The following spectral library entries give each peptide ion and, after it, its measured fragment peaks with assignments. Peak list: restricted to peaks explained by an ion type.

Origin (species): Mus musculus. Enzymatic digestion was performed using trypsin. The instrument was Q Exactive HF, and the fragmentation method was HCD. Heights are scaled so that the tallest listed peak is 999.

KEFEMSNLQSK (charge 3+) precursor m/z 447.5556
102.056|198 = immonium E,
104.053|999 = immonium M,
129.102|656 = y1-H2O,
130.087|281 = y1-NH3,
147.113|389 = y1,
202.082|217 = internal SN,
234.145|563 = y2,
240.134|276 = b2-H2O,
249.124|132 = internal EF-CO,
258.145|396 = b2,
277.119|148 = internal EF,
315.167|177 = internal SNL,
344.193|334 = y3-H2O,
345.175|446 = y3-NH3,
362.204|291 = y3,
405.214|256 = b3,
406.161|132 = internal EFE,
475.288|455 = y4,
516.245|250 = b4-H2O,
534.257|776 = b4,
572.303|195 = y5-NH3,
589.331|414 = y5,
659.337|332 = y6-NH3,
665.296|245 = b5,
676.361|554 = y6
Posterior probability: 99%

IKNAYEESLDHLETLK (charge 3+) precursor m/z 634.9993
136.076|999 = immonium Y,
147.113|733 = y1,
158.092|407 = internal NA-CO,
186.087|485 = internal NA,
242.186|480 = b2,
293.112|288 = internal YE,
349.151|379 = internal NAY,
361.244|301 = y3,
370.720|248 = y6(2+),
490.288|310 = y4,
597.305|468 = y15(3+),
603.375|318 = y5,
738.863|437 = y12(2+),
740.431|548 = y6,
774.382|375 = y13(2+),
831.407|688 = y14(2+),
855.456|687 = y7,
895.465|270 = y15(2+),
968.544|322 = y8,
1055.577|695 = y9,
1184.619|540 = y10,
1313.658|581 = y11,
1476.713|259 = y12
Posterior probability: 99%

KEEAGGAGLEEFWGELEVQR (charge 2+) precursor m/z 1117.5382
175.119|452 = y1,
240.133|365 = b2-H2O,
258.145|312 = b2,
402.247|338 = y3,
531.291|293 = y4,
643.306|340 = b7,
830.442|716 = y7,
1016.520|775 = y8,
1108.543|376 = p-H2O(2+),
1163.590|620 = y9,
1292.630|999 = y10,
1404.648|518 = b13,
1421.668|738 = y11,
1534.747|445 = y12,
1591.780|934 = y13,
1719.834|467 = y15,
1776.862|343 = y16,
1847.884|450 = y17
Posterior probability: 99%

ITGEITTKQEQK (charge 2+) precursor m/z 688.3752
129.102|728 = y1-H2O,
130.086|173 = y1-NH3,
147.113|293 = y1,
159.076|153 = internal TG,
187.071|126 = internal GE,
187.144|640 = a2,
197.129|103 = b2-H2O,
215.139|564 = b2,
254.150|220 = b3-H2O,
257.161|172 = y2-H2O,
258.145|229 = y2-NH3,
275.171|215 = y2,
288.120|439 = internal TGE,
373.209|296 = a4,
401.204|731 = b4,
488.280|153 = y8(2+),
532.268|217 = y4,
581.311|523 = y10(2+),
631.833|947 = y11(2+),
660.370|238 = y5,
679.367|119 = p-H2O(2+),
761.419|356 = y6,
862.464|999 = y7,
975.546|560 = y8,
1101.579|158 = b10,
1161.609|651 = y10,
1262.656|177 = y11
Posterior probability: 99%

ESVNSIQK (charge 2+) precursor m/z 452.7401
72.081|999 = immonium V,
84.045|148 = immonium E-H2O,
84.081|414 = immonium K-NH3,
86.097|306 = immonium L/I,
101.071|97 = immonium Q,
102.055|260 = a1,
129.102|624 = y1-H2O,
130.086|341 = y1-NH3,
147.113|595 = y1,
199.072|167 = b2-H2O,
257.161|103 = y2-H2O,
258.145|254 = y2-NH3,
275.171|181 = y2,
475.286|194 = y4,
572.303|183 = y5-NH3,
589.335|465 = y5
Posterior probability: 99%

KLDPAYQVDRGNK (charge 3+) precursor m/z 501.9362
129.102|999 = y1-H2O,
130.086|102 = y1-NH3,
136.076|612 = immonium Y,
141.102|161 = internal PA-CO,
147.113|188 = y1,
169.097|237 = internal PA,
242.187|89 = b2,
284.125|173 = internal DPA,
332.161|92 = internal PAY,
340.187|97 = b3-NH3,
357.213|235 = b3,
490.253|142 = y8(2+),
496.259|132 = p-NH3(3+),
525.304|301 = b5,
565.786|144 = y10-NH3(2+),
574.296|915 = y10(2+),
589.303|236 = y5,
631.814|251 = y11(2+),
671.346|160 = b6-NH3,
688.367|739 = b6,
799.406|186 = b7-NH3,
816.433|398 = b7,
979.498|279 = y8,
1050.537|105 = y9
Posterior probability: 99%